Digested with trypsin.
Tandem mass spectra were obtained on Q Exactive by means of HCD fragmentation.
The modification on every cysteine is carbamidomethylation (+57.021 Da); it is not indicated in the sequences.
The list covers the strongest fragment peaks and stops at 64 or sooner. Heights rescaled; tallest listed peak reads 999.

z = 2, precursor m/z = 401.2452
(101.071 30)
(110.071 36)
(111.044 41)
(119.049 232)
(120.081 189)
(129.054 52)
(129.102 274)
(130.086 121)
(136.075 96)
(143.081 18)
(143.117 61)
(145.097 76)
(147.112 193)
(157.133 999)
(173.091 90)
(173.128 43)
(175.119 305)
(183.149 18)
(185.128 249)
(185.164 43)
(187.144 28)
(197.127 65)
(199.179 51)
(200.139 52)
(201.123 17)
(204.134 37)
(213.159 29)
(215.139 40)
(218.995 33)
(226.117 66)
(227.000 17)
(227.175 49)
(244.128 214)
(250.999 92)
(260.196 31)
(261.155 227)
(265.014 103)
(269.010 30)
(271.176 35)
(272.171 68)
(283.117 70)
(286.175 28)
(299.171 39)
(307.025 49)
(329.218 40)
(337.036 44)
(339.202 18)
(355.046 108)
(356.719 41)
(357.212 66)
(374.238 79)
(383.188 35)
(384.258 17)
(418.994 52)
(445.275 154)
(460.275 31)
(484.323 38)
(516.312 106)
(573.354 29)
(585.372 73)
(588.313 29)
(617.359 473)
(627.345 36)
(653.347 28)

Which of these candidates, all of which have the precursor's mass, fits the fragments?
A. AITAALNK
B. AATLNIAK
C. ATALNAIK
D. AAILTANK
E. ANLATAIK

A; AITAALNK.

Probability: 99%
Peak identities:
ion	m/z
y1	147.112
y2	261.155
y3	374.238
y4	445.275
y5	516.312
y6	617.359
b2	185.128
b3	286.175
b4	357.212
y1-H2O	129.102
y1-NH3	130.086
y2-NH3	244.128
y7-H2O^2	356.719
b4-H2O	339.202
a2	157.133
a4	329.218
int. AA	143.081
int. TA-CO	145.097
int. TA	173.091
int. IT-CO	187.144
int. IT-H2O	197.127
int. IT	215.139
int. ALN	299.171